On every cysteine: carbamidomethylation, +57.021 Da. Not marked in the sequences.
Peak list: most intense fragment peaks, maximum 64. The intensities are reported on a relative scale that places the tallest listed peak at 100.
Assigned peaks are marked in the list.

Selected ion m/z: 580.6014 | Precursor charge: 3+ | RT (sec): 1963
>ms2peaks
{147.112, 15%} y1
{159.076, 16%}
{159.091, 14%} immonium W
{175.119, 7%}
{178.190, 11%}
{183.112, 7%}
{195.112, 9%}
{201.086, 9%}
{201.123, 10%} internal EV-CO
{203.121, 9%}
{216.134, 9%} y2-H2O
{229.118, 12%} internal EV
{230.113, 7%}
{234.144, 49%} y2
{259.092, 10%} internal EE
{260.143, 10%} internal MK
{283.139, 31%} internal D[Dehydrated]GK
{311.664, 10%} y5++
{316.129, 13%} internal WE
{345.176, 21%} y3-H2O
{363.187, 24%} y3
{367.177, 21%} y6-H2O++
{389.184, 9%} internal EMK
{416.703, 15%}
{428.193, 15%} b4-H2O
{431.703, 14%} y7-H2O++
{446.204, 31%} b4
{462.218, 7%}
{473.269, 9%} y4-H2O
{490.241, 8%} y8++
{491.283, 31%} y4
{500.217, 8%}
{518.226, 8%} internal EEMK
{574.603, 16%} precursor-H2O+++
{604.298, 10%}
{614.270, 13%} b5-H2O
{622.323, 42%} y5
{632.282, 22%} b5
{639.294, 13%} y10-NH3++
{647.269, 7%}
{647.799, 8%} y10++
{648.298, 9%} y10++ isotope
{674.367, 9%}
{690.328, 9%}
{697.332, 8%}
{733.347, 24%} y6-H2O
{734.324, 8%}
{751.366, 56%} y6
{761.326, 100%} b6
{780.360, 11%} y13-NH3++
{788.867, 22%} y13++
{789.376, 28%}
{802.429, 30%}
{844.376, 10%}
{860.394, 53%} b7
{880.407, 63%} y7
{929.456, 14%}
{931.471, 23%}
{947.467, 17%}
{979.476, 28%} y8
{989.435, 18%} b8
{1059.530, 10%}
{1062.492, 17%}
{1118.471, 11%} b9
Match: YD[Dehydrated]GKWEVEEMKESK
Posterior probability: 90%
Close rivals: none
Theoretical neutral mass: 1738.7872 Da
Matched intensity: 74%
Organism: Homo sapiens
Precursor neutral mass: 1738.782 Da
Stretches of unproven order: D2-K4

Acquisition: Sample origin: Homo sapiens. Cleavage enzyme: trypsin. Instrument = Orbitrap Fusion Lumos.